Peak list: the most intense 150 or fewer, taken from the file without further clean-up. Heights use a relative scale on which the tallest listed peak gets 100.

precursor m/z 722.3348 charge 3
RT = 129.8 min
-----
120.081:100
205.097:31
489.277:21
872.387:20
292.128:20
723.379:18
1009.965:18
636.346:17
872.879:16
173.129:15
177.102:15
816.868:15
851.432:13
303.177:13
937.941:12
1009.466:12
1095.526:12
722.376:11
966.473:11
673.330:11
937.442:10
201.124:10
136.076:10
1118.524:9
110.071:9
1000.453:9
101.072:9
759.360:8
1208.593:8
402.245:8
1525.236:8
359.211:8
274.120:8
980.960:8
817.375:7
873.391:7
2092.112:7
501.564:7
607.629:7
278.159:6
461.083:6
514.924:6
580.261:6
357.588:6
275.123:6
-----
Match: FGSLQDGDHLEDQSFSVAGR
ID confidence: very strong
Chemical formula: C92H137N27O34
Calculated monoisotopic mass: 2163.9821 Da
Precursor mass error: +0.2 ppm
Cleavages seen: 14 of 19
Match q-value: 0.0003
Taxon: Physcomitrium patens
Observed mass: 2163.983 Da
Stretches of unproven order: L4-Q5, G7-D8, Q13-S14, A18-R20
Fragment annotation: imm(Q) = 101.072; imm(H) = 110.071; imm(F) = 120.081; internal SL-CO = 173.129; a2 = 177.102; internal SL = 201.124; b2 = 205.097; b3-H2O = 274.120; b3 = 292.128; y3 = 303.177; y4 = 402.245; y5 = 489.277; y6 = 636.346; y12(2+) = 673.330; y14(2+) = 759.360; y15(2+) = 816.868; y15(2+) iso1 = 817.375; y8 = 851.432; y16-NH3(2+) = 872.387; y17(2+) = 937.442; y17(2+) iso1 = 937.941; y9 = 966.473; y18(2+) = 980.960; y19-H2O(2+) = 1000.453; y19(2+) = 1009.466; y19(2+) iso1 = 1009.965; y10 = 1095.526; y11 = 1208.593

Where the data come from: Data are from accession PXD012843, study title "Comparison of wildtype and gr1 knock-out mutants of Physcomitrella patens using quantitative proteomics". The sample under study is from Physcomitrium patens. Sample details: material: protonema; treatment: high light; time: 1 h; mixed genotypes: wild type background (plastid roGFP2 sensor line) and gr1 knockout. Digestion was done with trypsin. For these measurements the instrument was Q Exactive and fragmentation was done by HCD.